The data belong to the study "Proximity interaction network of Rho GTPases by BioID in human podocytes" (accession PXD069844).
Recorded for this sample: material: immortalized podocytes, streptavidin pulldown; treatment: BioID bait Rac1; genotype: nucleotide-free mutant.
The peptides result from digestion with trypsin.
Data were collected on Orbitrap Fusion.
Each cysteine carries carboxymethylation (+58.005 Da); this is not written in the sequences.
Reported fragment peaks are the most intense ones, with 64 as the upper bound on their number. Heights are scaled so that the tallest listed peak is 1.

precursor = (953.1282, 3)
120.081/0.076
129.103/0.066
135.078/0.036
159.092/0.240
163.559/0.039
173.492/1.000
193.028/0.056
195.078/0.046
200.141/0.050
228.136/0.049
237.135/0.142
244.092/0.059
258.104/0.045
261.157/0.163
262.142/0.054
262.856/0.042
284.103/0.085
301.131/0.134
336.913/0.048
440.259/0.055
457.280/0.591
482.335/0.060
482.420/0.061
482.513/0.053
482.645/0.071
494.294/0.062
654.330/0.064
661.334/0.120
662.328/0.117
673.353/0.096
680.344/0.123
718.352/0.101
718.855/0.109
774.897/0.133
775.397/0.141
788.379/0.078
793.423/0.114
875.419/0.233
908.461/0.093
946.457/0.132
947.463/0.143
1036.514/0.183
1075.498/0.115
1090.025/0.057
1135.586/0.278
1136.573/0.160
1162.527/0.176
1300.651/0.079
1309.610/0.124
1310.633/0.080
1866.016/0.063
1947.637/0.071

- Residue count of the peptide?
  Peptide length = 25 residues.

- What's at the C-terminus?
  Lysine (K)

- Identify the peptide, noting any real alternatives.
  1. VHNESILDQVWNIFSEASN(deam)SEPVNK: 99%

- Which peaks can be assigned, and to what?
  457.280 y4, 1135.586 b10, 159.092 imm W, 875.419 y8, 1036.514 b9, 1162.527 y11, 261.157 y2, 947.463 prec-NH3(3+), 237.135 b2, 775.397 b13(2+) iso1, 301.131 int WN, 774.897 b13(2+), 946.457 y9, 1309.610 y12, 680.344 b6, 661.334 b11(2+), 662.328 b6-H2O, 1075.498 y10, 793.423 b7, 718.855 b12(2+) iso1, 718.352 b12(2+), 673.353 y6, 908.461 b8, 788.379 y7, 120.081 imm F, 129.103 y1-H2O, 244.092 int NE, 440.259 y4-NH3, 200.141 int QV-CO, 228.136 int QV

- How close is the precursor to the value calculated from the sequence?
  Theory gives m/z 953.1261; the error is then +2.2 ppm.

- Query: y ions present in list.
  y2, y4, y6, y7, y8, y9, y10, y11 and y12.

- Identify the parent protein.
  Cell growth-regulating nucleolar protein (LYAR, Q9NX58), residues 124 to 148.

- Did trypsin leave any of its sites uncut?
  No missed cleavages.